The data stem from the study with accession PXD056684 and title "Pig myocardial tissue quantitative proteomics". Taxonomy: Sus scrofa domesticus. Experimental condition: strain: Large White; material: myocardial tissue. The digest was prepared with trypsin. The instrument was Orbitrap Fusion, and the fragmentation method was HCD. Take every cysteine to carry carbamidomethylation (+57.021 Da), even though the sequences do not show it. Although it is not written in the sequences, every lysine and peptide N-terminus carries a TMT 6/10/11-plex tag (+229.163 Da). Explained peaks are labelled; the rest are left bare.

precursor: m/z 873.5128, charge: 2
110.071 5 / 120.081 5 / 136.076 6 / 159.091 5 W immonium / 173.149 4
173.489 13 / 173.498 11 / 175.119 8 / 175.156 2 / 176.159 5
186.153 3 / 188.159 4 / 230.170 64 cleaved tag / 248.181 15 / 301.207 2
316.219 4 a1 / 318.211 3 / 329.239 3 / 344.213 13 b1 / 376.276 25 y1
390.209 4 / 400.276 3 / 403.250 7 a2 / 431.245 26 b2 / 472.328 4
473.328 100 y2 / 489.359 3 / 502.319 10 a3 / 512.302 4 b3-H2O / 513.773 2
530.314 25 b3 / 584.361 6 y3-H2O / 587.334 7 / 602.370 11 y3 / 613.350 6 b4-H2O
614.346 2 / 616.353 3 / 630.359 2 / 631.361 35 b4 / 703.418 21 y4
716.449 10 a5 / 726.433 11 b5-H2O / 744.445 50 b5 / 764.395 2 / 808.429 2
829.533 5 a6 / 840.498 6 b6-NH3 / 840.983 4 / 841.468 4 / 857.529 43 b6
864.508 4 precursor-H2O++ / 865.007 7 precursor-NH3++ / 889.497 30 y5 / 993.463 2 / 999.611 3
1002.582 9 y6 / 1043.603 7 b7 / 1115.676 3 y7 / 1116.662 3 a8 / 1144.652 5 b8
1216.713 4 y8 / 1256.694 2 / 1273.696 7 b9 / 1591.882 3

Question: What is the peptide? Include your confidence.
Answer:
1. NSVTLIWTEPK [high, 99%]

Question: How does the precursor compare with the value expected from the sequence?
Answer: With a calculated m/z of 873.5137, the error comes to -1.1 ppm.

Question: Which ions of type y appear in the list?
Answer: y1, y2, y3, y4, y5, y6, y7 and y8.

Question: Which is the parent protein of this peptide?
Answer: Titin (A0A480SN35), residues 15063 to 15073 (not unique: other genes encoding it, 19).

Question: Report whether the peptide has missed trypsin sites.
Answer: There are none.